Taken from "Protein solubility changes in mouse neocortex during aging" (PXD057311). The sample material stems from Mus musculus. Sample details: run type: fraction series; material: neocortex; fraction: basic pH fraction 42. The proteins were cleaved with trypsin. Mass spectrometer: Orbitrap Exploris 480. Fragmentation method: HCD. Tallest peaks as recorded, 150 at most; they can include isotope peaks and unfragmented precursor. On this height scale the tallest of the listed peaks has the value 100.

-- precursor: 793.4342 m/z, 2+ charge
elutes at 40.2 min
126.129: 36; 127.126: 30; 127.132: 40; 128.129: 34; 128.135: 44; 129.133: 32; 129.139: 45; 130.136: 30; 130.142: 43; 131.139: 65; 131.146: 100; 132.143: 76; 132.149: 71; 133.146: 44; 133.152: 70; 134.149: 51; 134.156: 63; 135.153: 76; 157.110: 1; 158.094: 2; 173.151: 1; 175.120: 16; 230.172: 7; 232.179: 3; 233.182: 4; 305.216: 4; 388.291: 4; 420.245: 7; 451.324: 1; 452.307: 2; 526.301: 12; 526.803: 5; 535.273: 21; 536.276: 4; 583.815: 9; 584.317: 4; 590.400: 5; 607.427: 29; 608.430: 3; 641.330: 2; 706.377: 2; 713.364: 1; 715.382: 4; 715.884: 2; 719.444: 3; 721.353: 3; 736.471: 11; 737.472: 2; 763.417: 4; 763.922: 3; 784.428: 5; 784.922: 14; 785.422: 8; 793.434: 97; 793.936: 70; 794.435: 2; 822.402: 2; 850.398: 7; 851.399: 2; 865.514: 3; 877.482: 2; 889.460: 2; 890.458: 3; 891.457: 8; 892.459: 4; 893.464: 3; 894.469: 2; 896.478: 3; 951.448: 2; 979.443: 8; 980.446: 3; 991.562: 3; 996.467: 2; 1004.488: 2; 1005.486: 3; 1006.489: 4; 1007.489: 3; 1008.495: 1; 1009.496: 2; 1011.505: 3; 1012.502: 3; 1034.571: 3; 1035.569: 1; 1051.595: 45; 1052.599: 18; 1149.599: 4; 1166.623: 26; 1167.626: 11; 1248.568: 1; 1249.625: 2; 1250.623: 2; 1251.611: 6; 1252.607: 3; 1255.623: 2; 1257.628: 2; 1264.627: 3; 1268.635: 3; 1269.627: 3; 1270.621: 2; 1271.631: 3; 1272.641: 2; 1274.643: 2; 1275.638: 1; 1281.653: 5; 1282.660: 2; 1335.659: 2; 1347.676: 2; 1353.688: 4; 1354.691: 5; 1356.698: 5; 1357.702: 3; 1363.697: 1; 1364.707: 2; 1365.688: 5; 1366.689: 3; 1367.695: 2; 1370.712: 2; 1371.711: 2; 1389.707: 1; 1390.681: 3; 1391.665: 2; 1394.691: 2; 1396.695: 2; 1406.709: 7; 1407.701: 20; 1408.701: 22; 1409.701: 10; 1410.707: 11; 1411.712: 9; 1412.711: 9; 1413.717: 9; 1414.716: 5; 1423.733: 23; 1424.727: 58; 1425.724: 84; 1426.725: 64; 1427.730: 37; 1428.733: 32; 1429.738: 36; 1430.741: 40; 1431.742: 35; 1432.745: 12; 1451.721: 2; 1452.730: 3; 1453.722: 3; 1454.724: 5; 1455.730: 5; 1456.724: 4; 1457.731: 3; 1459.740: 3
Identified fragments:
y1 175.12
y2 607.43
y3 736.47
y4 865.51
y5 1051.60
y5^2+ 526.30
y6 1166.62
y6^2+ 583.82
b1 420.25
b2 535.27
b3 721.35
b4 850.40
b5 979.44
b6^2+ 706.38
y1-H2O 157.11
y1-NH3 158.09
y2-NH3 590.40
y3-NH3 719.44
y5-NH3 1034.57
y6-NH3 1149.60
a4 822.40
a5 951.45
precursor-H2O^2+ 784.43
precursor-NH3^2+ 784.92
precursor^2+ 793.43
internal WEEK[TMTpro] 877.48
cleaved tag 305.22
reporter 126.13
reporter 127.13
reporter 127.13
reporter 128.13
reporter 128.14
reporter 129.13
reporter 129.14
reporter 130.14
reporter 130.14
reporter 131.14
reporter 131.15
reporter 132.14
reporter 132.15
reporter 133.15
reporter 133.15
reporter 134.15
reporter 134.16
reporter 135.15
y5^2+ isotope 526.80
b2 isotope 536.28
y6^2+ isotope 584.32
y2 isotope 608.43
y3 isotope 737.47
precursor-NH3^2+ isotope 785.42
precursor^2+ isotope 793.94
precursor^2+ 2nd isotope 794.44
b4 isotope 851.40
b5 isotope 980.45
y5-NH3 isotope 1035.57
y5 isotope 1052.60
y6 isotope 1167.63
Possible peptides:
#1 [TMTpro]-DDWEEK[TMTpro]R [0.99]
Modified residues: a TMTpro tag on the N-terminus and a TMTpro tag on K6 | Elemental formula: C57[13C]14H110N14[15N]4O22 | Mass error: +9.2 ppm | Matched intensity: 66% | Order not fixed by the main ion series: none